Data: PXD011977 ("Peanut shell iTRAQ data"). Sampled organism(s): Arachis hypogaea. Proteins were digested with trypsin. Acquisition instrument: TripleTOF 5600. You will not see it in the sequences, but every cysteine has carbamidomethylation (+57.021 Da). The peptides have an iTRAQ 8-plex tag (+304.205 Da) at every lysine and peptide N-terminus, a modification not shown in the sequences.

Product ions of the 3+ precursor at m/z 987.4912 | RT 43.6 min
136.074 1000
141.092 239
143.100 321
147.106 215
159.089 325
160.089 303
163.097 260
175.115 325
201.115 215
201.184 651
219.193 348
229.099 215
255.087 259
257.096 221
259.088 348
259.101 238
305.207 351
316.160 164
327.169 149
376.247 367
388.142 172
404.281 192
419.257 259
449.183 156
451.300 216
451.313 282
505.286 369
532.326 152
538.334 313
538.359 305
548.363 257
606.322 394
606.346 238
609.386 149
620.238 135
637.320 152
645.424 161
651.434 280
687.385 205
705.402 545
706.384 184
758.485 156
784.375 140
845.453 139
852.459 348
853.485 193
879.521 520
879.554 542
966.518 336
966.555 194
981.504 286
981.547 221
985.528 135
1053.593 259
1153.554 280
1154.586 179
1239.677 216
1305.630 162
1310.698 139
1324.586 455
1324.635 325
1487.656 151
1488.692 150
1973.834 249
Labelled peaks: imm. Y = 136.074, imm. W = 159.089, b1 = 376.247, y1 = 451.313, b2 = 505.286, y2 = 538.359, b3 = 606.346, y3 = 651.434, b4-H2O = 687.385, b4 = 705.402, b5 = 852.459, y5 = 879.521, y6 = 966.555, b6 = 981.504, y7 = 1053.593, b8 = 1153.554, y8 = 1239.677, y9 = 1310.698, b11 = 1324.635, b12 = 1487.656
Candidates:
#1 AETVFEGDGGGYYAWSSPMLSK [0.99]
Mods: only the fixed ones | Chemical formula: C120[13C]14H198N30[15N]2O41S | Calculated monoisotopic mass: 2959.4523 Da | Explained intensity: 38% | Backbone bonds with an ion: 17 of 21 | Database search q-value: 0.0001 | Neutral mass: 2959.452 Da | Residues whose order the peaks leave open: G7-D8, P18-M19